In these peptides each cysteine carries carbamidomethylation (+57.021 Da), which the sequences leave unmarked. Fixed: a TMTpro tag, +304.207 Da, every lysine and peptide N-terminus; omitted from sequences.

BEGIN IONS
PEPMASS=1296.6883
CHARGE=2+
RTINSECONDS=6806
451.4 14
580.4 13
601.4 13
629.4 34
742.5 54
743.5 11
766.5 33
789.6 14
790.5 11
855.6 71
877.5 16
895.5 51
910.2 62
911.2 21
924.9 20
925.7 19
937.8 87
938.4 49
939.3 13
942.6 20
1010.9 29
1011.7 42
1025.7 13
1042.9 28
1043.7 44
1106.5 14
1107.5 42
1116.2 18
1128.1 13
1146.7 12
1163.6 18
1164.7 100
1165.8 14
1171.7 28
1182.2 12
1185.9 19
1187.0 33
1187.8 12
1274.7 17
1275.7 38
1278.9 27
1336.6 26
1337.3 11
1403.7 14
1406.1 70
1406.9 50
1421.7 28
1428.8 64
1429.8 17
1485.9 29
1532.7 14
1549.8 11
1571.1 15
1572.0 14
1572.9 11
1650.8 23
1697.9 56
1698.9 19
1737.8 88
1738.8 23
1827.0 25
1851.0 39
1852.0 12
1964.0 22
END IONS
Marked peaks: 1164.7 [y8] | 1737.8 [y13] | 855.6 [b6] | 1428.8 [b11] | 1697.9 [b14] | 742.5 [b5] | 895.5 [y5] | 1043.7 [b8] | 1107.5 [y7] | 1851.0 [y14] | 1275.7 [y9-NH3] | 629.4 [b4] | 766.5 [y4] | 1485.9 [b12] | 1421.7 [y10] | 1171.7 [b9] | 1827.0 [b15] | 1738.8 [y13+i] | 1650.8 [y12] | 1964.0 [y15] | 942.6 [b7] | 1698.9 [b14+i] | 1116.2 [y18(2+)] | 1274.7 [y9-H2O] | 1429.8 [b11+i] | 877.5 [y5-H2O] | 1532.7 [y11-NH3] | 1165.8 [y8+i] | 451.4 [y1] | 1403.7 [y10-H2O] | 580.4 [y2] | 1025.7 [b8-H2O] | 601.4 [a4] | 1852.0 [y14+i] | 1146.7 [y8-H2O] | 1549.8 [y11] | 743.5 [b5+i]
Potential peptides:
* GPGLIISTQEQGPDEGEEK (almost certain)
Formula: C99[13C]14H184N24[15N]4O40 | Calculated monoisotopic mass: 2591.3576 Da | Bond coverage: 13 of 18 | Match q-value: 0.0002 | Species: Homo sapiens | Residues the ladder does not order: P2-L4, E10-Q11, P13-D14, G16-E17

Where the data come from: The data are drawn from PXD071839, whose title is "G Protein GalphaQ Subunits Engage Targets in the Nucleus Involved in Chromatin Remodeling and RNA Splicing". This one is from Homo sapiens. Conditions of this sample: strain: HEK293A; material: cells; extract: streptavidin pulldown of biotinylated proteins; multiplexed conditions: Galphaq(Q209L)-TurboID, Galphaq(wild type)-TurboID, TurboID-CaaX control. The digesting enzyme was trypsin. Which instrument and fragmentation? Orbitrap Fusion and CID. Low-resolution MS/MS; allow 0.5 m/z on fragment masses.